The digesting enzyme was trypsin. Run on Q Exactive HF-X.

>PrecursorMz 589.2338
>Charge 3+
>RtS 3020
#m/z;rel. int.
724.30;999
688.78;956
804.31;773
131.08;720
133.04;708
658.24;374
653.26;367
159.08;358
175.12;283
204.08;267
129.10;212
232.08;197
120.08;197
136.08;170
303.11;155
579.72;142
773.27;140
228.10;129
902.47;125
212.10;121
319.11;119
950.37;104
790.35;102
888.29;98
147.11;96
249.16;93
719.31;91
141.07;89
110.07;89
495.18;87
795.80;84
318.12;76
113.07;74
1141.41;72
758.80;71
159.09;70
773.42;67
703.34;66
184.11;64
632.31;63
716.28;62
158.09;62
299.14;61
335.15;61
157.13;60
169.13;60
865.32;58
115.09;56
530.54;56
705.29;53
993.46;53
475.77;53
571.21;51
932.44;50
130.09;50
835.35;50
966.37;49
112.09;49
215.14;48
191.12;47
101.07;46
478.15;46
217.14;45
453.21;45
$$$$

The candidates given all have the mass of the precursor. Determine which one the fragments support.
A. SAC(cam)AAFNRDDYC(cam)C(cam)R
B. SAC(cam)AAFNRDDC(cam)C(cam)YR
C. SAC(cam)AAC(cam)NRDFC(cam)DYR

A

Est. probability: 99%
Marked peaks:
724.30,y11^2+
688.78,y10^2+
804.31,y12^2+
131.08,a2
133.04,imm C(cam)
658.24,y4
653.26,y9^2+
159.08,b2
175.12,y1
204.08,int. AC(cam)-CO
232.08,int. AC(cam)
120.08,imm F
136.08,imm Y
303.11,int. AC(cam)A
579.72,y8^2+
773.27,y5
319.11,b3
888.29,y6
141.07,b2-H2O
495.18,y3
795.80,y12-NH3^2+
318.12,y2-NH3
1141.41,y8-NH3
716.28,b12^2+
158.09,y1-NH3
335.15,y2
571.21,y8-NH3^2+
112.09,imm R-NH3
478.15,y3-NH3